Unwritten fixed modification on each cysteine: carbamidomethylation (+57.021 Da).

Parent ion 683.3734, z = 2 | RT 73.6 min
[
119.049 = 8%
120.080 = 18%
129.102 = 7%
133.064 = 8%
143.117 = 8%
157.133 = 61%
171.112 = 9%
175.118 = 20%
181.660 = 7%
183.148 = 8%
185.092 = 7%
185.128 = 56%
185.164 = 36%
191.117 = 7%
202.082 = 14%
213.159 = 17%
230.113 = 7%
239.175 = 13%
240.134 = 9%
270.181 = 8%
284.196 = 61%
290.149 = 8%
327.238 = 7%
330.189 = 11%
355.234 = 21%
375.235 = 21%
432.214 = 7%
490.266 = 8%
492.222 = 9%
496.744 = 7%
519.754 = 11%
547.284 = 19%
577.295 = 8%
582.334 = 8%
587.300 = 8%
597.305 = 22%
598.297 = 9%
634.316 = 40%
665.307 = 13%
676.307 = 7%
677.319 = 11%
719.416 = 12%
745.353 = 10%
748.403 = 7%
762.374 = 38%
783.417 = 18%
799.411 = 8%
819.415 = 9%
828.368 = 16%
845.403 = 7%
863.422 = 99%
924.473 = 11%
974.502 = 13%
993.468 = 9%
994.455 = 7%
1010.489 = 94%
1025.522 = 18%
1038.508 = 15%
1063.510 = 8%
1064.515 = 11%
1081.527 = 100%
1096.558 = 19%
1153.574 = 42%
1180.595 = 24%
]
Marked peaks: 924.473 (y7); 1025.522 (y8 +T); 1096.558 (y9 +A); 1153.574 (y10 +G); 577.295 (y10++); 213.159 (b2 +LV); 270.181 (b3 +G); 129.102 (y1-H2O); 185.164 (a2)
Ranked matches: {"LVGATTLDEYRK": "probable, 90%"}
Mods: none
Chemical formula: C60H100N16O20
Error: +1.7 ppm
Intensity explained: 13%
From protein: Chaperone protein ClpB (clpB, P9WPD1)
Measured neutral mass: 1364.732 Da
Probably co-isolated: ALVAFTQSGDTVR (2+, m/z 682.86): 175.118 (y1); 185.128 (b2); 284.196 (b3); 355.234 (b4); 375.235 (y3); 547.284 (y5); 634.316 (y6); 762.374 (y7); 863.422 (y8); 1010.489 (y9); 1081.527 (y10); 1180.595 (y11)

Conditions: In terms of species, the sample is from Mycobacterium tuberculosis H37Rv. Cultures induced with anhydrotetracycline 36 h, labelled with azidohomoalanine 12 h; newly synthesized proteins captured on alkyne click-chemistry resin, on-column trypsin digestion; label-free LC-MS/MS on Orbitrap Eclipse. The digest was prepared with trypsin. Measured on Orbitrap Eclipse.